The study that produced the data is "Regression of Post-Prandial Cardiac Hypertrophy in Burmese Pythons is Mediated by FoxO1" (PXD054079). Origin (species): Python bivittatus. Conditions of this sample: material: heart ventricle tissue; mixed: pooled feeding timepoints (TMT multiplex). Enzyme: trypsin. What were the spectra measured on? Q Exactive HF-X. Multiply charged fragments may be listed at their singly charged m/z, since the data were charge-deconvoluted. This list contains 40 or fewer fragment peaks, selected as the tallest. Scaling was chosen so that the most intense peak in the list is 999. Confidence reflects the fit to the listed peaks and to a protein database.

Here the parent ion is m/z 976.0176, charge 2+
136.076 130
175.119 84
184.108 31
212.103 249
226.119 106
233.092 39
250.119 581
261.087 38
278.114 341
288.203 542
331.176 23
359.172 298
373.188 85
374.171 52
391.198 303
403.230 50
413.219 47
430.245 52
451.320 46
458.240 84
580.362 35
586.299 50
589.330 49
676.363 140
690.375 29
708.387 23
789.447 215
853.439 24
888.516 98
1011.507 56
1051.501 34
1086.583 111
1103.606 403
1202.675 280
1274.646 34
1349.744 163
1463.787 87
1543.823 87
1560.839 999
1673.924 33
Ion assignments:
1560.839: y14
250.119: a2
288.203: y2
1103.606: y10
278.114: b2
391.198: b3
359.172: internal-PNF
1202.675: y11
212.103: internal-PN
789.447: y7
1349.744: y12
676.363: y6
136.076: immonium Y
1086.583: y10-17
888.516: y8
1543.823: y14-17
1463.787: y13
373.188: b3-18
175.119: y1
458.240: internal-PNFV
374.171: b3-17
586.299: internal-PNFVQ
403.230: y3
589.330: y5
261.087: b2-17
1673.924: y15
184.108: internal-PN-28
Peptide: NYLPNFVQSVLSSVDLR
Assignment confidence: very high
Close rivals: none in contention
Mods: none; Theoretical neutral mass: 1950.0211 Da; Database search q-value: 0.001; From protein: Phosphoglucomutase-like protein 5 (PGM5, A0A9F2WHC1); Protein's organism: Python bivittatus